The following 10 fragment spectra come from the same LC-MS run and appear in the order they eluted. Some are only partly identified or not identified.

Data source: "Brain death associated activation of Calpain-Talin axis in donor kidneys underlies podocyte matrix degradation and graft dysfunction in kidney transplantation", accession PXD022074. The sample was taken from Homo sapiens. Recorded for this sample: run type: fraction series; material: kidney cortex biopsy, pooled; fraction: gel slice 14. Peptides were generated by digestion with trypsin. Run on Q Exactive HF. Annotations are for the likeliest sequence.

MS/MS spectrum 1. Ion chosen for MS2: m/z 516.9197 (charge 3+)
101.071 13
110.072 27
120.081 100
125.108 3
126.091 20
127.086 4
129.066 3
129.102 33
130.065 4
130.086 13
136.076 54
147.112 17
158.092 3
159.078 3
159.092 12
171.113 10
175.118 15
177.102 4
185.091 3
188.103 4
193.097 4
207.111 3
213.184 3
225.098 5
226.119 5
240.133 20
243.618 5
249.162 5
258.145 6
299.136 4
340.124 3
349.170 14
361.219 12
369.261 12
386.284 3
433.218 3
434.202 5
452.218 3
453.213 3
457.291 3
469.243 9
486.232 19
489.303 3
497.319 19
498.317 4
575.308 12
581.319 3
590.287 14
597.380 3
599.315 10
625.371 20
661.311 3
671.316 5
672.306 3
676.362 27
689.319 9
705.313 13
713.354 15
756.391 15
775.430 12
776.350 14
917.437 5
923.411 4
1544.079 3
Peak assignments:
120.081	imm(F)
136.076	imm(Y)
129.102	y1-H2O
110.072	imm(H)
486.232	y4
147.112	y1
713.354	y6
349.170	y3
130.086	y1-NH3
599.315	y5
171.113	b1
689.319	b7
469.243	b5
917.437	y8
243.618	y4++
225.098	internal-HS
226.119	b5-H2O++
671.316	b7-H2O
299.136	internal-GPSG
340.124	internal-HSD
661.311	y12++
672.306	b7-NH3
185.091	internal-PS
452.218	b5-NH3
Peptide candidates:
1. [+42.0106]-KGPSGYGFNLHSDK (prob. 90%)

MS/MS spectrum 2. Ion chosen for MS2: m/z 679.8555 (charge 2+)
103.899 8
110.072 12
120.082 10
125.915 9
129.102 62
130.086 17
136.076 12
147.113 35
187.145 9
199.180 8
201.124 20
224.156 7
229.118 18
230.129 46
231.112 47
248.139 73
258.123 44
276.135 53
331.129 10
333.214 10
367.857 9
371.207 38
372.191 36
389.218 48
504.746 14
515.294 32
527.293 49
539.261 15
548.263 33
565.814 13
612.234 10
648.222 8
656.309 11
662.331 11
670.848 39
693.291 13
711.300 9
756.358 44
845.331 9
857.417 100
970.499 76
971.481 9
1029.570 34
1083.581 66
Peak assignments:
857.417	y8
970.499	y9
248.139	a2
1083.581	y10
129.102	y1-H2O
276.135	b2
527.293	y5
389.218	b3
756.358	y7
258.123	b2-H2O
670.848	p-H2O++
371.207	b3-H2O
372.191	b3-NH3
147.113	y1
548.263	b10-H2O++
130.086	y1-NH3
504.746	b9-H2O++
110.072	imm(H)
333.214	y3
120.082	imm(F)
Peptide candidates:
1. QFLLTNN[+0.9840]GHSVK (prob. 95%)

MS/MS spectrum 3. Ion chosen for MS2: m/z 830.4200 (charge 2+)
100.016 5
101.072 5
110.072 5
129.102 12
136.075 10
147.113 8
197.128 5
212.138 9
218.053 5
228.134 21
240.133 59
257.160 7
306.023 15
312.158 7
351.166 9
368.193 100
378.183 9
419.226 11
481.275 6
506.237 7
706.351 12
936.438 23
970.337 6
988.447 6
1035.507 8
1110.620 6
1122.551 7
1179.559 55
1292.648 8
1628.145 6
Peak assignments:
368.193	b3
240.133	b2
1179.559	y11
936.438	y8
706.351	y6
129.102	y1-H2O
351.166	b3-NH3
378.183	y3
212.138	a2
1292.648	y12
147.113	y1
1035.507	y9
506.237	y4
1122.551	y10
481.275	b4
101.072	imm(Q)
Peptide candidates:
1. [+26.0157]-VNQIGSVTESIQAC[+57.0215]K (prob. 40%)
2. [+26.0157]-VNQIGSVTESLQAC[+57.0215]K (prob. 40%)
Leucine and isoleucine cannot be told apart here.

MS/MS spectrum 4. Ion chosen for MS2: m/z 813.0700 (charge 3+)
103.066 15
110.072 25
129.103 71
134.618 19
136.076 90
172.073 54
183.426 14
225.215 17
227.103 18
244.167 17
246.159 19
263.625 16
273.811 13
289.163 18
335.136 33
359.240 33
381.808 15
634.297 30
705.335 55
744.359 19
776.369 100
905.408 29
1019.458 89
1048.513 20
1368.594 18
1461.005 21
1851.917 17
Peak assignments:
776.369	y7
136.076	imm(Y)
1019.458	y9
705.335	y6
172.073	b2
335.136	b3
359.240	y3
634.297	y5
905.408	y8
246.159	y2
Peptide candidates:
1. GNYVLEKISGQEVNEAAC[+57.0215]DIAR at M+1 (prob. 90%)

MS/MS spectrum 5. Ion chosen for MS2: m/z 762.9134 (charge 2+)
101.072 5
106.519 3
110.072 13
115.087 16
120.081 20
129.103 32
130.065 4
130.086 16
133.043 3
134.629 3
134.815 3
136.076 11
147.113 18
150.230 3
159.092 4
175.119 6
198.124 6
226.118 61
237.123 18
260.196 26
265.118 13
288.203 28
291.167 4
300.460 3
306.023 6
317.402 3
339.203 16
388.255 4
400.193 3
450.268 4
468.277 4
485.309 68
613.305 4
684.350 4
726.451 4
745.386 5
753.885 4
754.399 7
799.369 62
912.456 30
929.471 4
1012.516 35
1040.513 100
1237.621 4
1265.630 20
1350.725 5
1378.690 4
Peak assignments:
1040.513	b8
485.309	y4
799.369	b6
226.118	internal-QP
1012.516	a8
129.103	y1-H2O
912.456	b7
260.196	y2
1265.630	b10
147.113	y1
339.203	internal-LQP
130.086	y1-NH3
754.399	p-NH3++
198.124	internal-QP-CO
1350.725	a11
101.072	imm(Q)
684.350	b5
1378.690	b11
159.092	imm(W)
726.451	y6
468.277	y4-NH3
388.255	y3
613.305	b4
400.193	b6++
Peptide candidates:
1. [+42.0106]-RWEVADLQPQLK (prob. 55%)

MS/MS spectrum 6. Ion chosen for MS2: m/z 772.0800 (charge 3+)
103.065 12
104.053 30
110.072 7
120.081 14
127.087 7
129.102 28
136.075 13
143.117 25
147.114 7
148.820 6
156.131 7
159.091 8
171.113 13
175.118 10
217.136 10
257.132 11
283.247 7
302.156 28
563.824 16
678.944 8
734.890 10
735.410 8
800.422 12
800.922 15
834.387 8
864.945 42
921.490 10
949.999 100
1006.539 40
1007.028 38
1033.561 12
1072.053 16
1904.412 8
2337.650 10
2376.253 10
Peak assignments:
949.999	y16++
864.945	y14++
1006.539	y17++
104.053	imm(M)
302.156	b3
143.117	a2
563.824	y9++
1072.053	y18++
800.922	y13++ M+1
171.113	b2
800.422	y13++
175.118	y1
921.490	y15++
Peptide candidates:
1. GLMIGIEMVQDKISC[+57.0215]RPLPR at M+1 (prob. 90%)

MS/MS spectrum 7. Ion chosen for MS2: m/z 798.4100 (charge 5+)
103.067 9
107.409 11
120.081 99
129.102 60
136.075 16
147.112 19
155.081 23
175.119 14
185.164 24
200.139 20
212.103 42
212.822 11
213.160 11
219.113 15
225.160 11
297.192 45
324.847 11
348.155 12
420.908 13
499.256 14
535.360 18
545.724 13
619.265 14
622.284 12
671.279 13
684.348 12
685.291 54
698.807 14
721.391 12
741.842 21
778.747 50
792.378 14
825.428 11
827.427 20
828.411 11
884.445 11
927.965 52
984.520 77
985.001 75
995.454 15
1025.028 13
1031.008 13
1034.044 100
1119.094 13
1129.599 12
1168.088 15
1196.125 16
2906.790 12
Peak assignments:
1034.044	y17++
120.081	imm(F)
984.520	y16++
129.102	y1-H2O
685.291	b12++
927.965	y15++
778.747	y20+++
212.103	internal-PN
185.164	internal-IV-CO
155.081	internal-GP
741.842	b13++
827.427	y13++
147.112	y1
535.360	y4
1196.125	y21++
619.265	b11-H2O++
1119.094	y19++
545.724	b10-H2O++
1025.028	y17-H2O++
721.391	y11++
884.445	y14++
213.160	internal-IV
Peptide candidates:
1. DPNPM[+15.9949]HIDATFNIIGPGIVLSNPDRPC[+57.0215]HQIDLFKK at M+2 (prob. 85%)

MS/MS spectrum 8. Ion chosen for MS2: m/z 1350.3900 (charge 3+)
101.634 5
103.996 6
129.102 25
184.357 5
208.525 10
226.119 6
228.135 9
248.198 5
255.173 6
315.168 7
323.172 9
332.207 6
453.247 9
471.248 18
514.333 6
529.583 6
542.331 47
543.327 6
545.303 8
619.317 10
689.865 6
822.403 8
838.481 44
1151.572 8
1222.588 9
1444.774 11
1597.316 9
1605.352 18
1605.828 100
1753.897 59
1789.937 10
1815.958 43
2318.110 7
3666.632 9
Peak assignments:
1605.828	y29++
1753.897	y33++
542.331	b6
838.481	b10
1815.958	y17
1605.352	b32-NH3++
1444.774	y26++
323.172	internal-PPQ
1222.588	y11
1597.316	y29-NH3++
545.303	y5
1151.572	y10
822.403	y7
315.168	internal-ATAA
226.119	internal-PQ
514.333	a6
Peptide candidates:
1. VKATAAPAGAPPQPQ[+0.9840]DLEFTKLPNGLVIASLENYSPVSR at M+1 (prob. 30%)
2. VKATAAPAGAPPQPQDLEFTKLPNGLVIASLENYSPVSR at M+2 (prob. 20%)
3. VKATAAPAGAPPQ[+0.9840]PQDLEFTKLPNGLVIASLENYSPVSR at M+1 (prob. 10%)
Either deamidation, or the instrument picked a heavier isotope.

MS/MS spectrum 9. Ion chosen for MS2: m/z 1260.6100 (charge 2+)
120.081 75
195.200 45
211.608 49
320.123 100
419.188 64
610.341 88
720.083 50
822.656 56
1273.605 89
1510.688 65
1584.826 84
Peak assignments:
320.123	b3
1273.605	y10
610.341	y5
1584.826	y13
120.081	imm(F)
419.188	b4
Peptide candidates:
1. DGFVMGEGAAVLVLEEYEHAVQR at M+1 (prob. 60%)

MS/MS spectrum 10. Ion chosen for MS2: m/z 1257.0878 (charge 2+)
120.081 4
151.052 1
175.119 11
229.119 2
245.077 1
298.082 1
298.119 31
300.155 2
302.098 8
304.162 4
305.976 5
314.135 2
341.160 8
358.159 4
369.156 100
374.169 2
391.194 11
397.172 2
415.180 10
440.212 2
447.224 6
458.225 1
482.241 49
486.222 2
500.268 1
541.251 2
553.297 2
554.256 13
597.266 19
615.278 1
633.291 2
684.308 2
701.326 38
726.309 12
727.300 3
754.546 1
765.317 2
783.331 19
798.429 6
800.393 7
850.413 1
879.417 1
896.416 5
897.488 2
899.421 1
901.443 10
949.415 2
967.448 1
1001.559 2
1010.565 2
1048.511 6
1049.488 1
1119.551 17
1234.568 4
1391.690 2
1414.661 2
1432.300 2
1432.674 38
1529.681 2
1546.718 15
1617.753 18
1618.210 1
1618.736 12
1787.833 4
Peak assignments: nothing assigned
Peptide candidates: unassigned